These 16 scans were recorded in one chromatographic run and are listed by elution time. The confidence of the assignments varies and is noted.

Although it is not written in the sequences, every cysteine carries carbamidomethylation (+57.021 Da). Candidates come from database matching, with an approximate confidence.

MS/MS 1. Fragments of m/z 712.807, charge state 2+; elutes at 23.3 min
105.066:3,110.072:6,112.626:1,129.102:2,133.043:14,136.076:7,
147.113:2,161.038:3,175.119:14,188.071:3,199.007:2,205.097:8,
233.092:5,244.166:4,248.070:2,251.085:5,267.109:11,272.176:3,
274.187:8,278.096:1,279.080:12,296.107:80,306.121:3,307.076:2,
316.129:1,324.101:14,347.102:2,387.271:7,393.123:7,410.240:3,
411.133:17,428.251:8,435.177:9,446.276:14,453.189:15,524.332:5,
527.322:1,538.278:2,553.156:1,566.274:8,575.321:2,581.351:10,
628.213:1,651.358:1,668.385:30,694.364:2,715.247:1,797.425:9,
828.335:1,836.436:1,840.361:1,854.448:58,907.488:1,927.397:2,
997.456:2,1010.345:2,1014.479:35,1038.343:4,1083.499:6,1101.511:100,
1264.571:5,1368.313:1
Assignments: 110.072 -> immonium H, 133.043 -> a1+, 136.076 -> immonium Y, 175.119 -> y1+, 248.070 -> internal-SC, 274.187 -> y2+, 296.107 -> a2+, 324.101 -> b2+, 347.102 -> internal-CGE, 387.271 -> y3+, 393.123 -> b3-H2O+, 411.133 -> b3+, 524.332 -> y4+, 553.156 -> b4-H2O+, 581.351 -> y5+, 651.358 -> y6-NH3+, 668.385 -> y6+, 797.425 -> y7+, 836.436 -> y8-H2O+, 854.448 -> y8+, 997.456 -> y9-NH3+, 1010.345 -> a9+, 1014.479 -> y9+, 1038.343 -> b9+, 1083.499 -> y10-H2O+, 1101.511 -> y10+, 1264.571 -> y11+
Candidate: CYSCGESGHIVR, very strong, 99%
Explained intensity: 76% | Protein: Putative cellular nucleic acid binding protein (A0A3Q0KTT1) | Neutral mass: 1423.599 Da

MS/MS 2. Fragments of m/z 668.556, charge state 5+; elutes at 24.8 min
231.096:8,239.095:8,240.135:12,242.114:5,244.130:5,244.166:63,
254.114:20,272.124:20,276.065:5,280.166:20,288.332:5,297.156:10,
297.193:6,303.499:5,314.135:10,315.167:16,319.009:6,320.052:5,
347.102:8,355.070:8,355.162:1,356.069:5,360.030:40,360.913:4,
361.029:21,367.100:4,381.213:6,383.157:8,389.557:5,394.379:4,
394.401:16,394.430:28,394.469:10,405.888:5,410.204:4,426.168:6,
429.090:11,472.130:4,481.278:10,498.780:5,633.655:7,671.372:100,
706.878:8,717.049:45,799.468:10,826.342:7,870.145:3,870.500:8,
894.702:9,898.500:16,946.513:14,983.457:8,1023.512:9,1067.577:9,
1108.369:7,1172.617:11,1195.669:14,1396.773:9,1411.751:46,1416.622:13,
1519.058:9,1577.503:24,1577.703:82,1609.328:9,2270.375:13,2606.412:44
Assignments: 240.135 -> internal-PAA, 244.130 -> internal-AAT, 244.166 -> y2+, 297.156 -> b4-H2O+, 297.193 -> internal-PAK, 315.167 -> b4+, 481.278 -> internal-PSPAK, 671.372 -> y7+, 799.468 -> y8+, 870.500 -> y9+, 946.513 -> y20++, 1067.577 -> y11-H2O+, 1172.617 -> y12+, 1195.669 -> y25-H2O++, 1411.751 -> y15+, 2606.412 -> y27+
Candidate: AAATSTTEPTVTTSKPSPAKPAASNTAKPAASTPK, strong, 90%
Explained intensity: 39% | Neutral mass: 3337.744 Da

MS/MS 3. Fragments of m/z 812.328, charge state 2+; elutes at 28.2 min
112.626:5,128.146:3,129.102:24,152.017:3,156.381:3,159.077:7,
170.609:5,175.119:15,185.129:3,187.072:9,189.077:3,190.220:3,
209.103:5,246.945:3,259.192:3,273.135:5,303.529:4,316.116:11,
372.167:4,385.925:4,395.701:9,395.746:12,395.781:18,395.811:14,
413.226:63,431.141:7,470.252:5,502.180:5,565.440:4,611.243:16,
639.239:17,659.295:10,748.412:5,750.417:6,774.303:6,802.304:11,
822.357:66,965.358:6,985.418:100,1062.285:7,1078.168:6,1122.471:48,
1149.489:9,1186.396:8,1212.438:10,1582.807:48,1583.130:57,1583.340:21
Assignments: 159.077 -> a2+, 175.119 -> y1+, 187.072 -> b2+, 209.103 -> internal-AH, 316.116 -> b3+, 372.167 -> internal-AHY, 413.226 -> y3+, 431.141 -> b4+, 502.180 -> b5+, 611.243 -> a6+, 639.239 -> b6+, 659.295 -> y5+, 774.303 -> a7+, 802.304 -> b7+, 822.357 -> y6+, 965.358 -> b8+, 985.418 -> y7+, 1122.471 -> y8+
Candidate: DAEDAHYYMDHTR, very strong, 99%
Explained intensity: 57% | Protein: Putative serine/arginine rich splicing factor (A0A3Q0KE47) | Neutral mass: 1622.641 Da

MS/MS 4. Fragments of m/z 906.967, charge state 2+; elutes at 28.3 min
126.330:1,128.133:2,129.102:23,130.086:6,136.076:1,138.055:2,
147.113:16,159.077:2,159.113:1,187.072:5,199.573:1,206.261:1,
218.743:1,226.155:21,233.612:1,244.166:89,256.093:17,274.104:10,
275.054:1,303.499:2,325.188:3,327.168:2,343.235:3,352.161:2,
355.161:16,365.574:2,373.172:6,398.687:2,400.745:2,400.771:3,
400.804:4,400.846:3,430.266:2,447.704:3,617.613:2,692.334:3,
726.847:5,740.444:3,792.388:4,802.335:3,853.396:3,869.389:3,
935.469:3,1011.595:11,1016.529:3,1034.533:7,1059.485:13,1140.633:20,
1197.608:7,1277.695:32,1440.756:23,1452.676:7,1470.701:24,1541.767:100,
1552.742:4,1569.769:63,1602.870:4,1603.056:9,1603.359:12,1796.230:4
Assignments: 129.102 -> y1-H2O+, 130.086 -> y1-NH3+, 136.076 -> immonium Y, 147.113 -> y1+, 159.077 -> a2+, 187.072 -> b2+, 226.155 -> y2-H2O+, 244.166 -> y2+, 256.093 -> b3-H2O+, 274.104 -> b3+, 325.188 -> internal-PVQ, 343.235 -> y3+, 355.161 -> b4-H2O+, 373.172 -> b4+, 430.266 -> y4+, 692.334 -> b12++, 726.847 -> b13-H2O++, 802.335 -> b7+, 1011.595 -> y9+, 1059.485 -> b9+, 1140.633 -> y10+, 1277.695 -> y11+, 1440.756 -> y12+, 1452.676 -> b13-H2O+, 1470.701 -> b13+, 1541.767 -> a14+, 1552.742 -> b14-NH3+, 1569.769 -> b14+
Candidate: DASVYHETRPVQSVPK, very strong, 99%
Explained intensity: 84% | Protein: SH3_10 domain-containing protein (A0A5K4F489) | Neutral mass: 1811.919 Da

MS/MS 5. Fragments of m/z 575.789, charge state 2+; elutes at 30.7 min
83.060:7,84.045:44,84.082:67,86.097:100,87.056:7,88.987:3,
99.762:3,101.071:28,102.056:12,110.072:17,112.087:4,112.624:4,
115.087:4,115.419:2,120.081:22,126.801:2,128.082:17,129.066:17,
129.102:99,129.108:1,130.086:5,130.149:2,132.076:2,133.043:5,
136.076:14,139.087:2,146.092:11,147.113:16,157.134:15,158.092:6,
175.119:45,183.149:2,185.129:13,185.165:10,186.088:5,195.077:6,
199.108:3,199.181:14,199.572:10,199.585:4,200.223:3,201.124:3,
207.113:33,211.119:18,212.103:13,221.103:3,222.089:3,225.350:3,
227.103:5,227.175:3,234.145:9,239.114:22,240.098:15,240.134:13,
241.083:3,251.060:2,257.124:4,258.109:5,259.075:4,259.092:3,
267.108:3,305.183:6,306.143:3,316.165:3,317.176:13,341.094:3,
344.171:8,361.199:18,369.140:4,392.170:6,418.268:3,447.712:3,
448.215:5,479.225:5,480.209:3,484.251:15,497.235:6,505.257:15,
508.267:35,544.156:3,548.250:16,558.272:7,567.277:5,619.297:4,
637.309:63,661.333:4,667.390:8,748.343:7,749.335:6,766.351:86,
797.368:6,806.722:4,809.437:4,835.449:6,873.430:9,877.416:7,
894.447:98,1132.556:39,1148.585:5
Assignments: 84.045 -> immonium E-H2O, 84.082 -> immonium K-NH3, 101.071 -> a1+, 102.056 -> immonium E, 112.087 -> immonium R-NH3, 120.081 -> immonium F, 158.092 -> y1-NH3+, 175.119 -> y1+, 239.114 -> b2-H2O+, 240.098 -> b2-NH3+, 257.124 -> b2+, 344.171 -> y2-NH3+, 361.199 -> y2+, 497.235 -> b4-NH3+, 508.267 -> y3+, 567.277 -> precursor-NH3++, 619.297 -> y4-H2O+, 637.309 -> y4+, 748.343 -> y5-H2O+, 766.351 -> y5+, 877.416 -> y6-NH3+, 894.447 -> y6+
Candidate: QQKEEFWR, strong, 90%
Explained intensity: 45% | Protein: Prohormone-4 (G4LZA8) | Neutral mass: 1149.563 Da

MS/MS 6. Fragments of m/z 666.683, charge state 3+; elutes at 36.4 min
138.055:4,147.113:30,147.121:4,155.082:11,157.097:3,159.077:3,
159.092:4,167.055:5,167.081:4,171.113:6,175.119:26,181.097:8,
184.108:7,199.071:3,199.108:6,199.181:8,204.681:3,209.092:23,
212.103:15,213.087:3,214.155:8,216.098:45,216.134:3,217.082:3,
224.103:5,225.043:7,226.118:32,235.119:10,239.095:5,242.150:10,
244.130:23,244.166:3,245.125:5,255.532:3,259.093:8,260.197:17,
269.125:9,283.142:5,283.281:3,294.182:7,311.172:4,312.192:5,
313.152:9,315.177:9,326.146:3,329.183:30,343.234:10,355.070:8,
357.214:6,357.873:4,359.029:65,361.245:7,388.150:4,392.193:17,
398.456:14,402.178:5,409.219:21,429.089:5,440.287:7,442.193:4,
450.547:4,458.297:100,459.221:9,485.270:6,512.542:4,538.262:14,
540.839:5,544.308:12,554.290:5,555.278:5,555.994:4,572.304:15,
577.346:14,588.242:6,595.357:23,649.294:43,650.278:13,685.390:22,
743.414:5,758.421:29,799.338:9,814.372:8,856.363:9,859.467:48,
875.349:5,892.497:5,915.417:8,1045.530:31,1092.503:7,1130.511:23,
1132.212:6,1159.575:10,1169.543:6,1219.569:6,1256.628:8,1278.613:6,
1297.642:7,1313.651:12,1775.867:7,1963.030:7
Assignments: 147.113 -> y1+, 216.134 -> a2+, 226.118 -> b2-H2O+, 244.130 -> b2+, 260.197 -> y2+, 269.125 -> internal-GPN, 294.182 -> internal-PTL-H2O, 311.172 -> internal-SQI-H2O, 312.192 -> internal-PTL, 313.152 -> b3-H2O+, 326.146 -> internal-GPNG, 329.183 -> internal-SQI, 343.234 -> y3-H2O+, 361.245 -> y3+, 402.178 -> internal-TYH, 440.287 -> y4-H2O+, 442.193 -> b4-NH3+, 458.297 -> y4+, 459.221 -> b4+, 544.308 -> a5+, 554.290 -> b5-H2O+, 555.278 -> b5-NH3+, 572.304 -> b5+, 577.346 -> y5-H2O+, 595.357 -> y5+, 685.390 -> b6+, 758.421 -> y6+, 859.467 -> y7+, 1045.530 -> y9+, 1159.575 -> y10+, 1256.628 -> y11+, 1313.651 -> y12+
Candidate: DKSQIIGPNGETYHPTLK, very strong, 99%
Explained intensity: 46% | Protein: Annexin (A0A3Q0KHN3) | Neutral mass: 1997.027 Da

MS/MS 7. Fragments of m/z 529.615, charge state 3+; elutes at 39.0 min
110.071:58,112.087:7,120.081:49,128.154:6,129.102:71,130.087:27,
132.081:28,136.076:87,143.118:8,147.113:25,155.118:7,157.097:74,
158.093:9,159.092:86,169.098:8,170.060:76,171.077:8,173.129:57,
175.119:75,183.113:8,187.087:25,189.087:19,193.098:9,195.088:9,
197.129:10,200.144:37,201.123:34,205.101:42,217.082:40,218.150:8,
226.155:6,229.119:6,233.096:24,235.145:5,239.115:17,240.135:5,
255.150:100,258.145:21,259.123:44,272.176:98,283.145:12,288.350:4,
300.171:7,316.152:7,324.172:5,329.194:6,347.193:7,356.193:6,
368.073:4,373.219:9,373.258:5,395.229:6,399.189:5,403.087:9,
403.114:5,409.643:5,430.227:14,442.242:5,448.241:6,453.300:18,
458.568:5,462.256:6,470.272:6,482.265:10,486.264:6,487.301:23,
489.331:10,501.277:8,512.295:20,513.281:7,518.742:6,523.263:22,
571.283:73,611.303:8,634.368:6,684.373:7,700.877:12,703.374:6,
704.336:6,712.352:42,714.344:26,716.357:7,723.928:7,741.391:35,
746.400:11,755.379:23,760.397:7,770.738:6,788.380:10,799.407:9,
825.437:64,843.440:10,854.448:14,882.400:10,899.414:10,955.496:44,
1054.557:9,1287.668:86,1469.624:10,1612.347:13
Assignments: 112.087 -> immonium R-NH3, 158.093 -> y1-NH3+, 159.092 -> immonium W, 175.119 -> y1+, 272.176 -> a2+, 300.171 -> b2+, 316.152 -> internal-SEV, 329.194 -> y5++, 356.193 -> y3-NH3+, 373.219 -> y3+, 501.277 -> y4+, 700.877 -> y12++, 716.357 -> b6+, 755.379 -> y6-NH3+, 854.448 -> y7-NH3+, 955.496 -> y8-NH3+, 1054.557 -> y9-NH3+, 1287.668 -> y11+
Candidate: WLSEVTVDRQPTR, very strong, 99%
Explained intensity: 24% | Protein: Protein MEMO1 (A0A3Q0KTB5) | Neutral mass: 1585.823 Da

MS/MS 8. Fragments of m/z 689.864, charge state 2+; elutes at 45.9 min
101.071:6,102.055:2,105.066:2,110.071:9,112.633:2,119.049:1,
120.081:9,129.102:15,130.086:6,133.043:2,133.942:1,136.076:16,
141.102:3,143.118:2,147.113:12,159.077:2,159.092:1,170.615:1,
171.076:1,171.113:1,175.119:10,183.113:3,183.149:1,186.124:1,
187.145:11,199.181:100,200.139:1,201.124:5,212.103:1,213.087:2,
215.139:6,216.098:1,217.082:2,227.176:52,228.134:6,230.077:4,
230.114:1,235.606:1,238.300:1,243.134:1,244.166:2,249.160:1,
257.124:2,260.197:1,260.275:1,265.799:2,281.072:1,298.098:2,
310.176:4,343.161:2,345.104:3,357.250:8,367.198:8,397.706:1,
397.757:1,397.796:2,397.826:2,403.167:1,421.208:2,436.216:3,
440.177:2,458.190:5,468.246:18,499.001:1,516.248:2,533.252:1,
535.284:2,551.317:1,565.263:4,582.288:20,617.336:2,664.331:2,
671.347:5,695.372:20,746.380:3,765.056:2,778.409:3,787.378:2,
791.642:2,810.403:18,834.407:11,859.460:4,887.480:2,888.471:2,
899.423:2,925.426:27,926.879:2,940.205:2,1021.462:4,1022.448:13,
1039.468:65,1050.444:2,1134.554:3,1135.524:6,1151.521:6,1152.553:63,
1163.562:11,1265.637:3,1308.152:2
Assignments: 129.102 -> y1-H2O+, 130.086 -> y1-NH3+, 136.076 -> immonium Y, 147.113 -> y1+, 159.077 -> internal-TG, 199.181 -> a2+, 200.139 -> internal-IN-CO, 216.098 -> internal-NT, 227.176 -> b2+, 228.134 -> internal-IN, 230.077 -> internal-ND, 310.176 -> y2+, 343.161 -> internal-IND, 345.104 -> internal-NDD, 367.198 -> y3+, 458.190 -> internal-INDD, 468.246 -> y4+, 551.317 -> b5-H2O+, 565.263 -> y5-NH3+, 582.288 -> y5+, 695.372 -> y6+, 810.403 -> y7+, 925.426 -> y8+, 1021.462 -> y9-H2O+, 1022.448 -> y9-NH3+, 1039.468 -> y9+, 1135.524 -> y10-NH3+, 1152.553 -> y10+, 1265.637 -> y11+
Candidate: IIINDDLNTGYK, very strong, 99%
Explained intensity: 72% | Protein: guanylate kinase (A0A5K4F2K4) | Neutral mass: 1377.713 Da

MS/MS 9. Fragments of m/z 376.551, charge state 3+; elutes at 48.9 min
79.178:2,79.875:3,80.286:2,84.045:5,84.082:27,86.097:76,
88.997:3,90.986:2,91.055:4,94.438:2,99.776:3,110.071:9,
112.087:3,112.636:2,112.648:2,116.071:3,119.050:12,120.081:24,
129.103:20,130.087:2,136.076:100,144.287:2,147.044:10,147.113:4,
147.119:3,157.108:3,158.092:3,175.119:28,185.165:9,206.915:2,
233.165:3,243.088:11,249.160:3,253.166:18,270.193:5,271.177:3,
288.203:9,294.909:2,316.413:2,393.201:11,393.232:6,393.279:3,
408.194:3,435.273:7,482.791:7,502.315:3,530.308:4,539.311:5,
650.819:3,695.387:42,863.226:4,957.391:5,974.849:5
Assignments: 86.097 -> immonium L/I, 112.087 -> immonium R-NH3, 120.081 -> immonium F, 136.076 -> immonium Y, 157.108 -> y1-H2O+, 158.092 -> y1-NH3+, 175.119 -> y1+, 249.160 -> a2+, 270.193 -> y2-H2O+, 271.177 -> y2-NH3+, 288.203 -> y2+, 408.194 -> internal-PYF, 435.273 -> y3+, 482.791 -> y7++, 502.315 -> a4+, 530.308 -> b4+, 695.387 -> y5+
Candidate: YLRPYFLR, very strong, 99%
Explained intensity: 60% | Protein: O-acyltransferase (Membrane bound) domain containing protein, putative (G4M1H9) | Neutral mass: 1126.631 Da

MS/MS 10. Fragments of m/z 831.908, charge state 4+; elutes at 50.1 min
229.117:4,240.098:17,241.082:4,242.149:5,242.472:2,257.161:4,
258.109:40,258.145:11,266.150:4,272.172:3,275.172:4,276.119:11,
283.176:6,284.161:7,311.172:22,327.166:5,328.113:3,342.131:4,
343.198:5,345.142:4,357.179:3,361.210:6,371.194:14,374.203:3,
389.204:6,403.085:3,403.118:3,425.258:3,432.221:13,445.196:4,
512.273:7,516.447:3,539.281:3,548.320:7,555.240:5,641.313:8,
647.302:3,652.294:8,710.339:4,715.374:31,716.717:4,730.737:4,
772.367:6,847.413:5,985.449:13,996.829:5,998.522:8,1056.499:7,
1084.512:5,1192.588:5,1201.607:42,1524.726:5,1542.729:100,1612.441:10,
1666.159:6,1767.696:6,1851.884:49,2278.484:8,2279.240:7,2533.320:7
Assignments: 257.161 -> y2-H2O+, 258.109 -> b3-H2O+, 258.145 -> y2-NH3+, 266.150 -> internal-PVS-H2O, 275.172 -> y2+, 276.119 -> b3+, 284.161 -> internal-PVS, 311.172 -> internal-VPN, 342.131 -> internal-PDE, 345.142 -> internal-ESAG, 357.179 -> internal-INE, 361.210 -> a4+, 371.194 -> b4-H2O+, 389.204 -> b4+, 445.196 -> internal-SVEE, 512.273 -> internal-PVSVE, 641.313 -> internal-PVSVEE, 647.302 -> y5+, 652.294 -> internal-PNVPDE, 847.413 -> y7+, 1201.607 -> y10+, 1524.726 -> y13-H2O+, 1542.729 -> y13+
Candidate: TSSIPVSVEESAGEVPNVPDEPKESINEEQK, weak, 60%
Neutral mass: 3323.603 Da

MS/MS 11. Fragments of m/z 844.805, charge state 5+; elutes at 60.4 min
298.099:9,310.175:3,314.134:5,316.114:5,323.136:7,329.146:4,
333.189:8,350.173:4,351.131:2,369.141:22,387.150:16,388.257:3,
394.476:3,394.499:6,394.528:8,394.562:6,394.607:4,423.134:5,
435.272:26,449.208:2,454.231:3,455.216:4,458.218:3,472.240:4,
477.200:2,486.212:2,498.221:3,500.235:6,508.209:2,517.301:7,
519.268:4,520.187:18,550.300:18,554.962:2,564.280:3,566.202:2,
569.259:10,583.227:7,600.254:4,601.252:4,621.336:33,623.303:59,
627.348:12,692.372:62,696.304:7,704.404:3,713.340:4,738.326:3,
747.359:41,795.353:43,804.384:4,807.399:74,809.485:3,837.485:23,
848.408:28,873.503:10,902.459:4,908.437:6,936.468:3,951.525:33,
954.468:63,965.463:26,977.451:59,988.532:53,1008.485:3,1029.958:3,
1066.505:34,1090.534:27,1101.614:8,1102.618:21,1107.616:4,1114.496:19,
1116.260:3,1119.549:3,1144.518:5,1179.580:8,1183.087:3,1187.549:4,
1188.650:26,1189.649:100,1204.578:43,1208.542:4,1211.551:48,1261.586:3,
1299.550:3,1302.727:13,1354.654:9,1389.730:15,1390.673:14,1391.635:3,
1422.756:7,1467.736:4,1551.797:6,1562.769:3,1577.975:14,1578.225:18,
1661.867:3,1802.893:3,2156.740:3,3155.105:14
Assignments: 314.134 -> internal-SEP, 423.134 -> internal-CFD, 435.272 -> y3+, 454.231 -> internal-EPIN, 455.216 -> internal-DEPI, 520.187 -> internal-PCFD, 550.300 -> y4+, 621.336 -> y5+, 627.348 -> b5+, 692.372 -> y6+, 807.399 -> y7+, 809.485 -> a7+, 837.485 -> b7+, 951.525 -> b8+, 954.468 -> y8+, 1107.616 -> b10+, 1114.496 -> y9+, 1211.551 -> y10+, 1422.756 -> b13+, 1551.797 -> b14+, 1802.893 -> b16+
Candidate: LIRDEPINVGLSDEHNPDYGKVTTESEPCFDAADFIR, strong, 90%
Explained intensity: 33% | Protein: Glycine amidinotransferase (A0A3Q0KNU0) | Neutral mass: 4218.989 Da

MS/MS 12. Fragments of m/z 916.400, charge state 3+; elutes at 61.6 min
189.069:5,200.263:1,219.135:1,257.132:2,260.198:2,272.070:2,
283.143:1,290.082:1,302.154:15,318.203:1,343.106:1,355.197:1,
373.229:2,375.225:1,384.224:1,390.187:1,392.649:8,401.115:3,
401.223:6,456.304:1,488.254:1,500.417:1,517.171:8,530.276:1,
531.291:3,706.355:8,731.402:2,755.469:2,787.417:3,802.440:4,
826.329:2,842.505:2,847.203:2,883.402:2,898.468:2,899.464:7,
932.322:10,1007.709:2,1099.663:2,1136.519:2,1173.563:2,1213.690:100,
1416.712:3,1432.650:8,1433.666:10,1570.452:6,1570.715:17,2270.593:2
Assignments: 260.198 -> y2+, 272.070 -> b2+, 401.115 -> b3+, 401.223 -> y7-H2O++, 530.276 -> y4-H2O+, 706.355 -> y6+, 898.468 -> y8-H2O+, 899.464 -> y8-NH3+, 932.322 -> b8+, 1432.650 -> y13+
Candidate: [Gln->pyro-Glu]-QCECSGNIAVNVPGSCDPITGQCLK, strong, 90%
Explained intensity: 18% | Neutral mass: 2746.178 Da

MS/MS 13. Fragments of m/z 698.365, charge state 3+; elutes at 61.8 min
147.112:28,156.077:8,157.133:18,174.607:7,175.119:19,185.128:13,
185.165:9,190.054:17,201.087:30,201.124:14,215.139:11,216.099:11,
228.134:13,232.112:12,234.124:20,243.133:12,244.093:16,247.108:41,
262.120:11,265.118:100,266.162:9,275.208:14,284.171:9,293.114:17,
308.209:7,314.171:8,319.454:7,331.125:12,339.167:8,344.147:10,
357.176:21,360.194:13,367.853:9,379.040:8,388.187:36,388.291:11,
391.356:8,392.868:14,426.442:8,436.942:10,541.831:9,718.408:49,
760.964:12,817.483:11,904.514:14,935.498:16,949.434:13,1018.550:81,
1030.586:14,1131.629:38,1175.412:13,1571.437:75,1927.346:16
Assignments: 147.112 -> y1+, 265.118 -> a2+, 275.208 -> y2+, 293.114 -> b2+, 314.171 -> internal-LAE, 331.125 -> internal-TND, 339.167 -> internal-ELN-H2O, 357.176 -> internal-ELN, 388.187 -> b3-H2O+, 388.291 -> y3+, 718.408 -> y6+, 817.483 -> y7+, 904.514 -> y8+, 1018.550 -> y9+, 1131.629 -> y10+
Candidate: EYLAELNELNSVTNDLKK, very strong, 99%
Explained intensity: 44% | Neutral mass: 2092.073 Da

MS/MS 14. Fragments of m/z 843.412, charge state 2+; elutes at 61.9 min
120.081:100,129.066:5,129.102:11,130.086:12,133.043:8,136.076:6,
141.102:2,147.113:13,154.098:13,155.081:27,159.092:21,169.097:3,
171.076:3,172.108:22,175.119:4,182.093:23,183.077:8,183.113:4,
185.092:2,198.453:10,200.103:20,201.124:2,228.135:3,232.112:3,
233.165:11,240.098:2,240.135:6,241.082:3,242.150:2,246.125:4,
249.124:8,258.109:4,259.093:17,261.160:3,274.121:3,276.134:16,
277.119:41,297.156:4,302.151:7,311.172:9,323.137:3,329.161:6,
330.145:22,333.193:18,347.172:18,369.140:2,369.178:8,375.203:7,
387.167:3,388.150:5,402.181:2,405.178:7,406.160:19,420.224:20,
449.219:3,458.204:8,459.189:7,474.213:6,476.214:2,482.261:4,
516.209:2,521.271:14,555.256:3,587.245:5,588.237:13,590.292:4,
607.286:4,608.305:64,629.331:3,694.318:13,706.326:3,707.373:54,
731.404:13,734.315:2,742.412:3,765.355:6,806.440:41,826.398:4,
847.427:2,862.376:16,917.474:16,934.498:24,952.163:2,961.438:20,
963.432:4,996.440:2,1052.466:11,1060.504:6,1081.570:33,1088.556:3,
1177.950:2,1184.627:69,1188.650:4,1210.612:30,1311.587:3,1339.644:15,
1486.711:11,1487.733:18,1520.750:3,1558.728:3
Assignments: 120.081 -> immonium F, 129.102 -> y1-H2O+, 130.086 -> y1-NH3+, 147.113 -> y1+, 159.092 -> immonium W, 172.108 -> a2+, 182.093 -> b2-H2O+, 183.077 -> b2-NH3+, 200.103 -> b2+, 228.135 -> internal-QV, 241.082 -> internal-EE-H2O, 246.125 -> internal-SW-CO, 249.124 -> internal-FE-CO, 259.093 -> internal-EE, 274.121 -> internal-SW, 276.134 -> internal-FQ, 277.119 -> internal-FE, 329.161 -> b3-H2O+, 330.145 -> b3-NH3+, 333.193 -> y2+, 347.172 -> b3+, 375.203 -> internal-FQV, 387.167 -> internal-EFQ-H2O, 388.150 -> internal-FEE-H2O, 405.178 -> internal-EFQ, 406.160 -> internal-FEE, 420.224 -> y3+, 458.204 -> b4-H2O+, 459.189 -> b4-NH3+, 476.214 -> b4+, 521.271 -> y4+, 587.245 -> b5-H2O+, 590.292 -> y5-H2O+, 608.305 -> y5+, 707.373 -> y6+, 734.315 -> b6-H2O+, 806.440 -> y7+, 862.376 -> b7-H2O+, 917.474 -> y8-NH3+, 934.498 -> y8+, 961.438 -> b8-H2O+, 1060.504 -> b9-H2O+, 1081.570 -> y9+, 1210.612 -> y10+, 1339.644 -> y11+, 1486.711 -> y12+
Candidate: QAFEEFQVVSTSWK, very strong, 99%
Explained intensity: 69% | Protein: Dolichyl-diphosphooligosaccharide-proteinglycos yl transferase-related (G4VH66) | Neutral mass: 1684.809 Da

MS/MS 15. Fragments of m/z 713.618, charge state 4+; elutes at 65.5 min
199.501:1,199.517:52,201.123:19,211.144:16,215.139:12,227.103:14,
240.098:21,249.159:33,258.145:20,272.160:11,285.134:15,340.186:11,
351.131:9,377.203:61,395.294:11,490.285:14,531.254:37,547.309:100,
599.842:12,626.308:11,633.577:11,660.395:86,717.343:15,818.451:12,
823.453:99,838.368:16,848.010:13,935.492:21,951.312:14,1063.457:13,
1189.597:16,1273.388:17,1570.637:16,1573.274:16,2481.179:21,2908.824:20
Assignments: 211.144 -> internal-PL, 215.139 -> internal-IT, 258.145 -> y2-H2O+, 272.160 -> internal-GIT, 285.134 -> internal-FH, 340.186 -> internal-PLE, 377.203 -> y3+, 490.285 -> y4+, 547.309 -> y5+, 660.395 -> y6+, 717.343 -> b6+, 823.453 -> y7+, 1063.457 -> b9-H2O+
Candidate: GLFHFDNSYRPVPLEQQYIGITEK, strong, 90%
Explained intensity: 53% | Protein: U5 small nuclear ribonucleoprotein 200 kDa helicase (A0A3Q0KK47) | Neutral mass: 2850.443 Da

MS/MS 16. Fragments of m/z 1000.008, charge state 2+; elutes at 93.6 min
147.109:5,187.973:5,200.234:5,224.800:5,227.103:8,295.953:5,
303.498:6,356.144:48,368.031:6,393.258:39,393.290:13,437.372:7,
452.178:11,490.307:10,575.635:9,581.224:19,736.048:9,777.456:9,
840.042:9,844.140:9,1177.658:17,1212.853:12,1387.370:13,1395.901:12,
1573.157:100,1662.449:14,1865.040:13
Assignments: 452.178 -> b4+, 490.307 -> y4+, 581.224 -> b5+, 777.456 -> y7+, 1177.658 -> y11+
Candidate: [Gln->pyro-Glu]-QNPEEIQDLTASISVMLK, strong, 90%
Explained intensity: 16% | Protein: HAMP domain-containing protein (A0A5K4F9F2) | Neutral mass: 1998.001 Da

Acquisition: Sample source (organism): Schistosoma mansoni. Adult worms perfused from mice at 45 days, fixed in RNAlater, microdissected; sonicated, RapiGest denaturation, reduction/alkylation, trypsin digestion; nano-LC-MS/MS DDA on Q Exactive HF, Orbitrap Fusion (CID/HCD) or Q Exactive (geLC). Experimental condition: material: esophageal fragment; time: adult, 45 days after mouse infection. Protein digestion was performed with trypsin.